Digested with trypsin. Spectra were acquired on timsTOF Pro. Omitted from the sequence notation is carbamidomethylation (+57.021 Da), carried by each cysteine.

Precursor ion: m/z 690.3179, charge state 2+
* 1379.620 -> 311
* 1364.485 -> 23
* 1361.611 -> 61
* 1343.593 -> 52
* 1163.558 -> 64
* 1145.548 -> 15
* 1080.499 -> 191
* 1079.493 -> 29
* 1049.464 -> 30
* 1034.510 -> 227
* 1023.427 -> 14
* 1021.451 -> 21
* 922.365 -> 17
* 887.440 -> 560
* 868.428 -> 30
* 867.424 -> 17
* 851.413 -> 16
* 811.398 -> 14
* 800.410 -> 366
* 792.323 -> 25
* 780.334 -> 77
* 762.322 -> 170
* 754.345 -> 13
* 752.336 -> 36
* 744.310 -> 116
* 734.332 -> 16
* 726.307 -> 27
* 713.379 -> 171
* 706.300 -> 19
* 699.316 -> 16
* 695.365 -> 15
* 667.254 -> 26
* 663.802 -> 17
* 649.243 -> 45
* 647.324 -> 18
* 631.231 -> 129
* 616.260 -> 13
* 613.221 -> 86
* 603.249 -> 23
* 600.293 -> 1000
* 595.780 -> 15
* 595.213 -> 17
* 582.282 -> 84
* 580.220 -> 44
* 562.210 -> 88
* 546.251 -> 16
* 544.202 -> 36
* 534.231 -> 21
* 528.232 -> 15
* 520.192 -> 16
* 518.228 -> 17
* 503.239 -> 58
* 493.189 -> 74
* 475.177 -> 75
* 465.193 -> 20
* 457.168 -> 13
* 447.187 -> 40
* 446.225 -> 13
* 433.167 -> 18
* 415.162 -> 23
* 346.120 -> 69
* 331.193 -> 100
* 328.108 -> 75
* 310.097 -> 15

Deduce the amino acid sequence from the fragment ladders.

Neutral precursor mass: 1378.621 Da, from m/z 690.3179 at charge 2+.

The y ladder begins at 19.018 (water plus a proton) and is read from the C-terminus:
y(n) 331.193: +312.175 = an unassigned stretch
y(n) 446.225: +115.032 = D
y(n) 503.239: +57.014 = G
y(n) 600.293: +97.054 = P
y(n) 713.379: +113.086 = L/I
y(n) 800.410: +87.031 = S
y(n) 887.440: +87.030 = S
y(n) 1034.510: +147.070 = F
y(n) 1163.558: +129.048 = E
What remains between the final y ion and the whole peptide (MH+)? 216.07 = possibly D + T, or E + S (order not shown)

b ladder, read from the N-terminal end, beginning with a proton (1.007):
b(n) 346.120: +345.113 = an unassigned stretch
b(n) 493.189: +147.069 = F
b(n) 580.220: +87.031 = S
b(n) 667.254: +87.034 = S
b(n) 780.334: +113.080 = L/I

So far the sequence reads {216.07}EFSSLPGD{312.175}, with masses in place of the unread parts. Each L may be isoleucine.

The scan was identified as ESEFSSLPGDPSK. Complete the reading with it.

- ES: calculated 216.075, observed 216.07
- PSK: calculated 312.180, observed 312.175
Total: 1378.625 Da calculated, 1378.621 Da from the precursor.

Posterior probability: 99%
What each peak is:
| m/z | ion |
|---|---|
| 600.293 | y6 |
| 887.440 | y9 |
| 800.410 | y8 |
| 1379.620 | p |
| 1034.510 | y10 |
| 713.379 | y7 |
| 762.322 | b7-H2O |
| 331.193 | y3 |
| 562.210 | b5-H2O |
| 582.282 | y11(2+) |
| 780.334 | b7 |
| 328.108 | b3-H2O |
| 475.177 | b4-H2O |
| 493.189 | b4 |
| 346.120 | b3 |
| 1163.558 | y11 |
| 503.239 | y5 |
| 649.243 | b6-H2O |
| 580.220 | b5 |
| 752.336 | a7 |
| 667.254 | b6 |
| 465.193 | a4 |
| 1145.548 | y11-H2O |
| 695.365 | y7-H2O |
| 446.225 | y4 |